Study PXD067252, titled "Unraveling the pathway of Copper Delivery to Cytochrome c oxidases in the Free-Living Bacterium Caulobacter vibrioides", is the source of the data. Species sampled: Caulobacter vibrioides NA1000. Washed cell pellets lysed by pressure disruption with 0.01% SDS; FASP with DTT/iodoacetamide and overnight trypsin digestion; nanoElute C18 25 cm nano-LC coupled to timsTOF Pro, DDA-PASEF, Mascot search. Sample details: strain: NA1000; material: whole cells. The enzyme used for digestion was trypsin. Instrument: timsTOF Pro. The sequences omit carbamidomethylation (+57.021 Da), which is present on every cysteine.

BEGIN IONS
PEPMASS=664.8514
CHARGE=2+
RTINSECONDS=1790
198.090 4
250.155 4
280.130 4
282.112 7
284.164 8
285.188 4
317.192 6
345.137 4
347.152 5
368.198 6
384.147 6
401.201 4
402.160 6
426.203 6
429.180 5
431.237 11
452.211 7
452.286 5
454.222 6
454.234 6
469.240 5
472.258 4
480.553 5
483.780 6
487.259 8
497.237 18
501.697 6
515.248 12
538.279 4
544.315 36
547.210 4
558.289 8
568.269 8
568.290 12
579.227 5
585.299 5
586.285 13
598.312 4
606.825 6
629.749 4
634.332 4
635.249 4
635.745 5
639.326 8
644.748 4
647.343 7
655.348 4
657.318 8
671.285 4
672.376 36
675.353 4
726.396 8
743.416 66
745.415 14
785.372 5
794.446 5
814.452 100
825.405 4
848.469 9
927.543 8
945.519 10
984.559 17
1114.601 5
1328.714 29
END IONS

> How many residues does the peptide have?
It has 14 residues.

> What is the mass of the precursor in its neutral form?
1327.688 Da [(m/z − 1.00728) × 2].

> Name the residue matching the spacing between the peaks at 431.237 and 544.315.
Spacing 113.078 -> leucine or isoleucine (L/I), residue mass 113.084.

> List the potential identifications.
GGTEGLAAQLNAAR
Reliability: very strong, 99%

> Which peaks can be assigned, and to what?
198.09 (b(3)-H2O+), 317.19 (y(3)+), 345.14 (b(4)+), 384.15 (b(5)-H2O+), 401.20 (internal TEGL), 402.16 (b(5)+), 431.24 (y(4)+), 497.24 (b(6)-H2O+), 515.25 (b(6)+), 544.32 (y(5)+), 558.29 (a(7)+), 568.27 (b(7)-H2O+), 586.29 (b(7)+), 655.35 (y(6)-NH3+), 657.32 (b(8)+), 672.38 (y(6)+), 726.40 (y(7)-NH3+), 743.42 (y(7)+), 785.37 (b(9)+), 814.45 (y(8)+), 927.54 (y(9)+), 984.56 (y(10)+)

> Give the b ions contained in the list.
b4, b5, b6, b7, b8 and b9.

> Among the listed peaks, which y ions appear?
y3, y4, y5, y6, y7, y8, y9 and y10.